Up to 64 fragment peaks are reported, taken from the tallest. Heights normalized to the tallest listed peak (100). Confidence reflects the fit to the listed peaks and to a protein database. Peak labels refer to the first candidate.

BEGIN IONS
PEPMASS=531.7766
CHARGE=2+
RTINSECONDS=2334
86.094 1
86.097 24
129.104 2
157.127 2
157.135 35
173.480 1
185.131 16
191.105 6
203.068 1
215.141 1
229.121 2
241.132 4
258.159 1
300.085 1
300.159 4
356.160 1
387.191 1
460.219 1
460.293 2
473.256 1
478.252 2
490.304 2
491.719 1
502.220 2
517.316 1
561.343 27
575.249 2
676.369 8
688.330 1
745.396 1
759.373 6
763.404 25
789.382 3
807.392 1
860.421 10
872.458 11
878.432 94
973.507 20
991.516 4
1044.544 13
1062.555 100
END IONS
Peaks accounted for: 191.105 y2, 460.293 y4, 561.343 y5, 676.369 y6, 763.404 y7, 878.432 y8, 991.516 y9, 185.131 b2, 300.159 b3, 387.191 b4, 502.220 b5, 759.373 b7, 872.458 b8, 973.507 b9, 745.396 y7-H2O, 860.421 y8-H2O, 478.252 b9-H2O++, 157.135 a2, 1062.555 precursor, 203.068 int. DS, 215.141 int. IT, 229.121 int. LD, 258.159 int. TR, 460.219 int. SDTR, 86.097 imm. L/I
Shortlist:
- ALDSDTRITA - very strong
Modified residues: none | Molecular formula: C43H75N13O18 | Theoretical neutral mass: 1061.5353 Da | Precursor mass error: +3.1 ppm | Cleavages seen: 9 of 9 | Species: Homo sapiens | Order taken from the database: none

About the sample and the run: The biological material was derived from Homo sapiens. Recorded for this sample: run type: fraction series; strain: SK-N-MC expressing HLA-A*02:01; material: cells; health: Ewing sarcoma; treatment: untreated; extract: HLA class I peptides (bb7.2 immunoprecipitation); fraction: 3. Enzyme field: none; sample not digested. Analysis was carried out on Orbitrap Fusion.